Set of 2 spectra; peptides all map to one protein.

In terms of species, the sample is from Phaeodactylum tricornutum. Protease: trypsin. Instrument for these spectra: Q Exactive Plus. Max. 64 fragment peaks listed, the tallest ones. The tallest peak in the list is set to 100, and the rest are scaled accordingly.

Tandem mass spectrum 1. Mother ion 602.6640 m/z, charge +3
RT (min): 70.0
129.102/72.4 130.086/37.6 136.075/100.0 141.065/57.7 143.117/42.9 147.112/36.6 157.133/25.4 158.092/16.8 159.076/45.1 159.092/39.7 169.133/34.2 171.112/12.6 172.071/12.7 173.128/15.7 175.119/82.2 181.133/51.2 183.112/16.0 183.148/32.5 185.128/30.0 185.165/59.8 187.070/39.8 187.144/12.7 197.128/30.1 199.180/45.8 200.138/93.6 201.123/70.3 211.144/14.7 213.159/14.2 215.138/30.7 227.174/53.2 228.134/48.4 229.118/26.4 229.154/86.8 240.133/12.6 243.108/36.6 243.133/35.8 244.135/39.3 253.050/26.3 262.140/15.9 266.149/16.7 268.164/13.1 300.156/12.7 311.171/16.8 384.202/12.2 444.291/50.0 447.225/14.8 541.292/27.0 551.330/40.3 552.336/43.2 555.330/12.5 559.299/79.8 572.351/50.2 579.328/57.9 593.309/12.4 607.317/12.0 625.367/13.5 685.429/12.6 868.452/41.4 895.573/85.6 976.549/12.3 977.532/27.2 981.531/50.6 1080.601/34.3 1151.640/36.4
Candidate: ADLGNALAVLDQHLLDK
Probability correct: 99%
Identified fragments:
147.112,y1 +K
262.140,y2 +D
625.367,y5 +HLL
868.452,y7 +DQ
981.531,y8 +L
1080.601,y9 +V
1151.640,y10 +A
187.070,b2 +AD
300.156,b3 +L
129.102,y1-H2O
130.086,y1-NH3
159.076,a2

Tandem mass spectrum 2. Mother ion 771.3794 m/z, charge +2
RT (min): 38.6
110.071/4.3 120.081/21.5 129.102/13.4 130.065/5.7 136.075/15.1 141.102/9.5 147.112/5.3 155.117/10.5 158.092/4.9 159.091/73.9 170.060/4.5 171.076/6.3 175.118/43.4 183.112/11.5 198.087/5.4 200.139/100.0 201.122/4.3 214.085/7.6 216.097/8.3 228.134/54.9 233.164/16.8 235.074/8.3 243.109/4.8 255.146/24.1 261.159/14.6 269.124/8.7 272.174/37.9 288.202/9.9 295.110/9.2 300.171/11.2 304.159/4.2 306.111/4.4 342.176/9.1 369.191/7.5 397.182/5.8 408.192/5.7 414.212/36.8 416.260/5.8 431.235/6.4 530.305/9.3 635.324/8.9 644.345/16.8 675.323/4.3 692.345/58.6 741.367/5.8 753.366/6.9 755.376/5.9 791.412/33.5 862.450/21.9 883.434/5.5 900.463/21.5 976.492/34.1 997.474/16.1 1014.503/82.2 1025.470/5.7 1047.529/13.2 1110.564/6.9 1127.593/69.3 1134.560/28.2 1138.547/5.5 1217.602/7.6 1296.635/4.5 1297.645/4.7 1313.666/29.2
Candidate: IFM(ox)SANAVGGFQQR
Probability correct: 99%
Identified fragments:
175.118,y1 +R
431.235,y3 +QQ
635.324,y5 +GF
692.345,y6 +G
791.412,y7 +V
862.450,y8 +A
976.492,y9 +N
1047.529,y10 +A
1134.560,y11 +S
261.159,b2 +IF
408.192,b3 +M(ox)
158.092,y1-NH3
414.212,y3-NH3
675.323,y6-NH3
1217.602,y12-CH4SO
233.164,a2
228.134,internal AVG
306.111,internal M(ox)SA
342.176,internal NAVG
120.081,imm. F

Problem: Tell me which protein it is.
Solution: Elongation factor 1-gamma (PHATRDRAFT_26176, B7FUD3).

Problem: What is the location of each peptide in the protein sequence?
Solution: ADLGNALAVLDQHLLDK (125-141), IFMSANAVGGFQQR (305-318).

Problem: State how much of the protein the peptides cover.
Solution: Together they cover 31 out of 408 residues (8%).